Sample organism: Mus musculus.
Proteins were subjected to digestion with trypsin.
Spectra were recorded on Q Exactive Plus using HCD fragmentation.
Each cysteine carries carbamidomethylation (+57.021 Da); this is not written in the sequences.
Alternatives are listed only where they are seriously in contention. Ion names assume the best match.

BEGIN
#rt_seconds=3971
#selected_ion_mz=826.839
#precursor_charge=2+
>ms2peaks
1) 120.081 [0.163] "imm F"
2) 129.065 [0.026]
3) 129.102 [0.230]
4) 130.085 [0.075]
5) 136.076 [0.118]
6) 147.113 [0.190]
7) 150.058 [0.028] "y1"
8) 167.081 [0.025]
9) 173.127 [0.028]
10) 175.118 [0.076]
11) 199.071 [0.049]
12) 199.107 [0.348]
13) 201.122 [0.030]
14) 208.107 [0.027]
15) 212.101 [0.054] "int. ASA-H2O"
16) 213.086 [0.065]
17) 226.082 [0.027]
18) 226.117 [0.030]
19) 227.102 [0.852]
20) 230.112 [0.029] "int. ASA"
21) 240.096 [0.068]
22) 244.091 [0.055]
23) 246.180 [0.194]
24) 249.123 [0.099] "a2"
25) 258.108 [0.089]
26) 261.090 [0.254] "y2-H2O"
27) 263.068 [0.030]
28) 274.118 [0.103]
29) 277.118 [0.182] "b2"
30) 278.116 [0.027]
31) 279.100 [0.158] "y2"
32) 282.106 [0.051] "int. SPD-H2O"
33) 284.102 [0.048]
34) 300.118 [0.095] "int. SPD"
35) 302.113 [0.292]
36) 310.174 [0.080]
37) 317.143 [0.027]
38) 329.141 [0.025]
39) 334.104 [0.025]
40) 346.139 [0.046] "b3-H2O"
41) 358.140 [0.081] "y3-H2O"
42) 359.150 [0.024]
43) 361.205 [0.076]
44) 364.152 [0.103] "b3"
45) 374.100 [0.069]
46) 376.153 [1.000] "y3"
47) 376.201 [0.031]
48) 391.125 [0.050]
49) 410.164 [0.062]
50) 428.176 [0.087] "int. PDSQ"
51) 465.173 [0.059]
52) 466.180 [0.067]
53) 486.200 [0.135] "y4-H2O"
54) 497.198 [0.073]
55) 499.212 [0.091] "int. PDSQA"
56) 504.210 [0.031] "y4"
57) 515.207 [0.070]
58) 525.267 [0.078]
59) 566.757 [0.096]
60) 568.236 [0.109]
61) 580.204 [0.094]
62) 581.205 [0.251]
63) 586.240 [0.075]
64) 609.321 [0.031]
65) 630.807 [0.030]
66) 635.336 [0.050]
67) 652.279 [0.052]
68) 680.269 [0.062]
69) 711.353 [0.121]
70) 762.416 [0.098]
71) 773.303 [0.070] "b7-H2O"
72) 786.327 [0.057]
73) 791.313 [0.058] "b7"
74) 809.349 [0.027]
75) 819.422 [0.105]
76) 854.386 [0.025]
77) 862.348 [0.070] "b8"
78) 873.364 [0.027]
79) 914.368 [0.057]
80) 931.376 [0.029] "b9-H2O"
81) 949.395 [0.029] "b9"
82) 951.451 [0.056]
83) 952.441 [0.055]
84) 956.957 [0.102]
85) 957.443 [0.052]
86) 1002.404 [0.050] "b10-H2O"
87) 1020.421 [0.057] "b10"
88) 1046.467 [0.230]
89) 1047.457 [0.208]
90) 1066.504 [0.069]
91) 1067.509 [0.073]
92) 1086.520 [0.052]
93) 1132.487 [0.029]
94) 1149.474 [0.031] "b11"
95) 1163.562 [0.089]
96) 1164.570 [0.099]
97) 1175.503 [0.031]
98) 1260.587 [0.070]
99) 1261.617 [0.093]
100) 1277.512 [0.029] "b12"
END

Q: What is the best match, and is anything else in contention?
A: FESPDSQASAEQPEM
Probability correct: 99%
Next best: none found

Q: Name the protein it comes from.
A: Vacuolar protein sorting-associated protein 26A (Vps26a, P40336), residues 313 to 327.